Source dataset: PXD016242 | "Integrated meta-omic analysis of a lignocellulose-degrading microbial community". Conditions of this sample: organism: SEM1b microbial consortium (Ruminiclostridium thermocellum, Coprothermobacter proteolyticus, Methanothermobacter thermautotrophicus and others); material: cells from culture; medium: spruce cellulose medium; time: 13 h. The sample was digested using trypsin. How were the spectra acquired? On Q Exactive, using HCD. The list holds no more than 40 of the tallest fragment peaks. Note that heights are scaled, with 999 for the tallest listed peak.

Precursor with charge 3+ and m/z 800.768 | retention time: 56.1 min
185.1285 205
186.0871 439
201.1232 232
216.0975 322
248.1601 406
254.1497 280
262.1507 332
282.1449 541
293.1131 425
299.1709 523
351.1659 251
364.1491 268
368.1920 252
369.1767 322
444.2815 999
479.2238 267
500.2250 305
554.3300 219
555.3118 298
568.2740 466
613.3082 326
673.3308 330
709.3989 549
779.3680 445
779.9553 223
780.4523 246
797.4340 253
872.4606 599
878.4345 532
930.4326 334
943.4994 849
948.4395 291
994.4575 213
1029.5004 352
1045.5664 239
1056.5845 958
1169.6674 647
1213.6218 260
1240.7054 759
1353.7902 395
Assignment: QGLSQAAYEVLAIIAYHQPVTK
Posterior probability: 99%
Lower-ranked matches: none in contention
PTMs: none | Molecular formula: C110H174N28O32 | Monoisotopic mass: 2399.2849 Da | Intensity explained: 76% | Bond coverage: 12 of 21 | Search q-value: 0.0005 | Observed mass: 2399.282 Da | Stretches of unproven order: Q1-G2, S4-E9, H17-Q18, P19-V20, T21-K22
Matched peaks: 248.1601 (y2), 444.2815 (y4), 709.3989 (y6), 872.4606 (y7), 943.4994 (y8), 1056.5845 (y9), 1169.6674 (y10), 1240.7054 (y11), 1353.7902 (y12), 186.0871 (b2), 299.1709 (b3), 948.4395 (b9), 554.3300 (y5-18), 555.3118 (y5-17), 282.1449 (b3-17), 368.1920 (b4-18), 369.1767 (b4-17), 568.2740 (b6-17), 930.4326 (b9-18), 1029.5004 (b10-18), 1213.6218 (b12-18), 185.1285 (internal LA), 201.1232 (internal LS), 216.0975 (internal SQ), 293.1131 (internal YE), 364.1491 (internal AYE), 500.2250 (internal AYHQ)